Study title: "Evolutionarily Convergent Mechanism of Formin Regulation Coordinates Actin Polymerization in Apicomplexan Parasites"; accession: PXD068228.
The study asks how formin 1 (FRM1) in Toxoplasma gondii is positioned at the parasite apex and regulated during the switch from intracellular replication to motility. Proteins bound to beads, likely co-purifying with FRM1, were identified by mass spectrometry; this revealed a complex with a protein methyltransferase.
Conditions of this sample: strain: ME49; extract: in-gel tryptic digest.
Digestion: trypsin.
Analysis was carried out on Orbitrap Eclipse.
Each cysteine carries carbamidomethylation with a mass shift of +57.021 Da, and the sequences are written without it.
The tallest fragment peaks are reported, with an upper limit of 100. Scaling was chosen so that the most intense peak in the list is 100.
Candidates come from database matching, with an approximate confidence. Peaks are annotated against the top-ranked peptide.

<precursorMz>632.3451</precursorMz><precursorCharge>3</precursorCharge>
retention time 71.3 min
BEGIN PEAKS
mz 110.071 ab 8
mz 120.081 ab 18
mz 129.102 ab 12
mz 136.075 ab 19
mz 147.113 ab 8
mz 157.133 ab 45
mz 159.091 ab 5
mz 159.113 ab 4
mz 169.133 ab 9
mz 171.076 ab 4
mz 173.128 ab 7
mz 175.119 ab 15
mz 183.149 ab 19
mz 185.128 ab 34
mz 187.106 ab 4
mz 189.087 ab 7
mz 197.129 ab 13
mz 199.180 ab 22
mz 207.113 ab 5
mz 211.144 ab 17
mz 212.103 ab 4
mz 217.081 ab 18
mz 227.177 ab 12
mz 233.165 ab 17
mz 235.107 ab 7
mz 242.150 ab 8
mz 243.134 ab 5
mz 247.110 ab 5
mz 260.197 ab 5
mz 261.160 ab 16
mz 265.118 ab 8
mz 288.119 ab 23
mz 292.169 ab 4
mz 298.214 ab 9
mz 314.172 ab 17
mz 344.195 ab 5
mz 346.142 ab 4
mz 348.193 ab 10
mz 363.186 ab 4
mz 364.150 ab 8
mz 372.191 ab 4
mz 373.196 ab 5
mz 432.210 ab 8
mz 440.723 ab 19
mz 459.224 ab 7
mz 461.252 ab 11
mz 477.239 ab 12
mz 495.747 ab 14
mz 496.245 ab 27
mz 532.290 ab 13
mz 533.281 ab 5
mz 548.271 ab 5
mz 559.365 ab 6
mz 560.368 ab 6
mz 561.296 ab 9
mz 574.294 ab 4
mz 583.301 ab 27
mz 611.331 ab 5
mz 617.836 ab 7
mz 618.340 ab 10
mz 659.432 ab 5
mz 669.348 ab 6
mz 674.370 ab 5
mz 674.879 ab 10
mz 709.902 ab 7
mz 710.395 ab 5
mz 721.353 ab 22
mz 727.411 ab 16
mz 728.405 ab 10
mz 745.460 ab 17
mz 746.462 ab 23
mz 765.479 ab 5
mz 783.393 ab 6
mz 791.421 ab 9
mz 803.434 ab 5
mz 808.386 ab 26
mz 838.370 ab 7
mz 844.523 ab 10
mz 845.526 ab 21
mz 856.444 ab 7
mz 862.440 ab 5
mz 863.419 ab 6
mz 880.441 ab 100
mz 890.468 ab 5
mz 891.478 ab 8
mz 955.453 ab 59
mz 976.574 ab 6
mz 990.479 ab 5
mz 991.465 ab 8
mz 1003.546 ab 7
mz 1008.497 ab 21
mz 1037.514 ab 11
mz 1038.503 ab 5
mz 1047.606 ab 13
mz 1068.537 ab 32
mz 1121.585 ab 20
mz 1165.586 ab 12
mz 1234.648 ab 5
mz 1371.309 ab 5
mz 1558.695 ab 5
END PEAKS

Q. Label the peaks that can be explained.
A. 110.071: H immonium, 136.075: Y immonium, 157.133: a2, 175.119: y1, 185.128: b2, 298.214: internal ALL, 314.172: b3, 346.142: internal EYA-H2O, 348.193: internal YAL, 364.150: internal EYA, 432.210: y9-NH3²⁺, 440.723: y9²⁺, 459.224: b4-H2O, 461.252: y5, 477.239: b4, 495.747: y10-H2O²⁺, 496.245: y10-NH3²⁺, 532.290: y6, 548.271: b5, 561.296: y11²⁺, 617.836: y12²⁺, 618.340: y12²⁺+i, 669.348: y7, 674.370: y13²⁺, 709.902: y14²⁺, 783.393: y8, 791.421: y15²⁺, 862.440: y9-H2O, 863.419: y9-NH3, 880.441: y9, 990.479: y10-H2O, 991.465: y10-NH3, 1008.497: y10, 1121.585: y11, 1234.648: y12

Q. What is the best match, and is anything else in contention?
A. ALEYALLLQPNHAGASAR (0.99)

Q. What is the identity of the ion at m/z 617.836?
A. The peak at m/z 617.836 is y12²⁺: the last 12 residues (LLQPNHAGASAR), charge 2+.

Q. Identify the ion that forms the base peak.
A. m/z: 880.441 | Ion: y9 | Description: the last 9 residues (PNHAGASAR), charge 1+